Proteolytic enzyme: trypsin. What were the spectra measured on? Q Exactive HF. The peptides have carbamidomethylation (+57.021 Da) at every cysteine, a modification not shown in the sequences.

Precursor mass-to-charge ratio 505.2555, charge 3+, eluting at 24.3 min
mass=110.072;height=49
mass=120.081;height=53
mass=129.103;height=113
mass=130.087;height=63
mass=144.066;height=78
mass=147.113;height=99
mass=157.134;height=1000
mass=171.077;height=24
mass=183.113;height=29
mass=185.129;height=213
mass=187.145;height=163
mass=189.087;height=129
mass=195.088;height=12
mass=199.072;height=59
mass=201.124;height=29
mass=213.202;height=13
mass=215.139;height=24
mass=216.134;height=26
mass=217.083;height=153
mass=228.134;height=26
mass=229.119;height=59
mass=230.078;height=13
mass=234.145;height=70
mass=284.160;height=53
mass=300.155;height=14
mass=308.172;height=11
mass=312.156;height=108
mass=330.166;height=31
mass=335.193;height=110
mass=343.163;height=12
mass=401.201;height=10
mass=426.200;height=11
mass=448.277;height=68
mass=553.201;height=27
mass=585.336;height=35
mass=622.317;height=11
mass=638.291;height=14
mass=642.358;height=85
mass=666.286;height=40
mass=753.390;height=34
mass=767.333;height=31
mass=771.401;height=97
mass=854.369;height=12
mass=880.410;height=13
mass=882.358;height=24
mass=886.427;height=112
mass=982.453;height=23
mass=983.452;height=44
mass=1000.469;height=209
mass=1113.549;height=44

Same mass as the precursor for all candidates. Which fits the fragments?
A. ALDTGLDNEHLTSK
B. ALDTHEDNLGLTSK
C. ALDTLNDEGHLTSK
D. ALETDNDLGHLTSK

Candidate C: ALDTLNDEGHLTSK. A count of matched b and y ions gives 9 for A, 8 for B, 13 for C and 7 for D.

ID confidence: 99%
Interpreted peaks:
* 110.072 = Imm-H
* 129.103 = y1-H2O
* 130.087 = y1-NH3
* 147.113 = y1
* 157.134 = a2
* 171.077 = internal-TS-H2O
* 185.129 = b2
* 187.145 = internal-TL-CO
* 189.087 = internal-TS
* 195.088 = internal-GH
* 199.072 = internal-DT-H2O
* 201.124 = internal-LD-CO
* 215.139 = internal-TL
* 216.134 = y2-H2O
* 217.083 = internal-DT
* 228.134 = internal-LN
* 229.119 = internal-LD
* 230.078 = internal-ND
* 234.145 = y2
* 300.155 = b3
* 308.172 = internal-GHL
* 312.156 = internal-LDT-H2O
* 330.166 = internal-LDT
* 335.193 = y3
* 343.163 = internal-LND
* 401.201 = b4
* 448.277 = y4
* 585.336 = y5
* 642.358 = y6
* 753.390 = y7-H2O
* 771.401 = y7
* 886.427 = y8
* 982.453 = y9-H2O
* 983.452 = y9-NH3
* 1000.469 = y9
* 1113.549 = y10